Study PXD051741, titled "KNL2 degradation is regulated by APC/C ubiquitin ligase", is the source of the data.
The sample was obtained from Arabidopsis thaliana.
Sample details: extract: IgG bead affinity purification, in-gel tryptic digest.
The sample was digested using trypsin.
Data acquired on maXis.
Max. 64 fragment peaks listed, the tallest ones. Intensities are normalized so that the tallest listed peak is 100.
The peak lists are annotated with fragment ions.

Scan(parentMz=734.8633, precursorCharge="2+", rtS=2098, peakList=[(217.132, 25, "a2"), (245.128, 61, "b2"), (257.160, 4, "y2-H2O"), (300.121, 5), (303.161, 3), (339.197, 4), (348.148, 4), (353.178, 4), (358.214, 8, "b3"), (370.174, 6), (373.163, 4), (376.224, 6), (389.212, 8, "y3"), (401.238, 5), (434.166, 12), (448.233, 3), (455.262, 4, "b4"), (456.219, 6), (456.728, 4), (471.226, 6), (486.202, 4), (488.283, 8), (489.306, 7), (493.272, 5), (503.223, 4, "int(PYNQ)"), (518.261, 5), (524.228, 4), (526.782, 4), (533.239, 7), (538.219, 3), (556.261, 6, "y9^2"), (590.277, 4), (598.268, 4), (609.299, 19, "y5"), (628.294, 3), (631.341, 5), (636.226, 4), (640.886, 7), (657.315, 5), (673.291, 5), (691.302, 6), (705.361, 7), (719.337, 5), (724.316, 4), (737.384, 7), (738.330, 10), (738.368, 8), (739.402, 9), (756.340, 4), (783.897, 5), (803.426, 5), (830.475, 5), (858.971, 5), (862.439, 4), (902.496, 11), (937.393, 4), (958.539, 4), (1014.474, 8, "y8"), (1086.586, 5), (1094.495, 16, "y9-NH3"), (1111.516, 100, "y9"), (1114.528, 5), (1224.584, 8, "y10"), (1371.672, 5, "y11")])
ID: PFIPYNQGYNQK (prob. 0.99)
Elemental formula: C69H97N17O19 | Matched intensity: 51% | Cleavages seen: 6 of 11 | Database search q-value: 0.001 | Neutral mass: 1467.712 Da